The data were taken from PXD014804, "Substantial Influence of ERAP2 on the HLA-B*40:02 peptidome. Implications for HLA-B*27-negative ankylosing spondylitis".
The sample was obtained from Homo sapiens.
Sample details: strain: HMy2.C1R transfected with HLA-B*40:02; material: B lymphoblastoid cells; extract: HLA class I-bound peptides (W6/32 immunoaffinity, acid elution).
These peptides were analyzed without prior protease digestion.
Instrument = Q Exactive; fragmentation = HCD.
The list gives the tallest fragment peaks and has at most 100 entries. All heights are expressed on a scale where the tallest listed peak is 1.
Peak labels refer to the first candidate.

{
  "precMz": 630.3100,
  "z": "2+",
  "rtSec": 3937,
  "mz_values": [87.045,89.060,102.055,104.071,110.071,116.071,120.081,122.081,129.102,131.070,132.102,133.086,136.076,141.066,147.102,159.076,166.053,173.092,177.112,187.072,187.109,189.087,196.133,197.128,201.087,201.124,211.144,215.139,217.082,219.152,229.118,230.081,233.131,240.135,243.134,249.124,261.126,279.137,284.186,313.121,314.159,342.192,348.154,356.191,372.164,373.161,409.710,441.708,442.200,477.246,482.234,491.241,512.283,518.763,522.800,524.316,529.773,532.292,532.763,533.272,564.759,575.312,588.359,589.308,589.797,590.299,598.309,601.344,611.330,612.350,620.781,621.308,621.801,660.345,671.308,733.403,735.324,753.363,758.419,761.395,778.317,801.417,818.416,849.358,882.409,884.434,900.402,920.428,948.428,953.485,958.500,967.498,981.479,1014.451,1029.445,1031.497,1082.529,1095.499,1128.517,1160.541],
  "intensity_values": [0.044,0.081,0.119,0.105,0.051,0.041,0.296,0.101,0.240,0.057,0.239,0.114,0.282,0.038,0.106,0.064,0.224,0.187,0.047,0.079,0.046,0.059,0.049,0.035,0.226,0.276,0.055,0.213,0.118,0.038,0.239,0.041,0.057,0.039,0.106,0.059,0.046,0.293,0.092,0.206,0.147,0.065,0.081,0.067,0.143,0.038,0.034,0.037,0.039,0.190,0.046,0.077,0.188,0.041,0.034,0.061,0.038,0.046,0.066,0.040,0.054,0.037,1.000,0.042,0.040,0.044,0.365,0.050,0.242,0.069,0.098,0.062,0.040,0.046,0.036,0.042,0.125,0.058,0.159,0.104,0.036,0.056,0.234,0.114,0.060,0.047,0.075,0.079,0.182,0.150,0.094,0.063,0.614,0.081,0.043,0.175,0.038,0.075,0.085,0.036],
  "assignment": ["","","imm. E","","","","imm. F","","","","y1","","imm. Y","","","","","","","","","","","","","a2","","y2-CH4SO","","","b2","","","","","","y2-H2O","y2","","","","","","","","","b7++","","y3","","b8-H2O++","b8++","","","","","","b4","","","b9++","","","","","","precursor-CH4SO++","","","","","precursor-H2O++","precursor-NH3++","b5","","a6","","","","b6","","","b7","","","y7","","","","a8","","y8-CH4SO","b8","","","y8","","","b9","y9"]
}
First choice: VEFRQTGYM(ox)L
How sure: 0.99
Formula: C56H86N14O17S
Calculated monoisotopic mass: 1258.6016 Da
Error: +3.0 ppm
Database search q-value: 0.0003
Measured neutral mass: 1258.605 Da
Order not shown by the fragments: none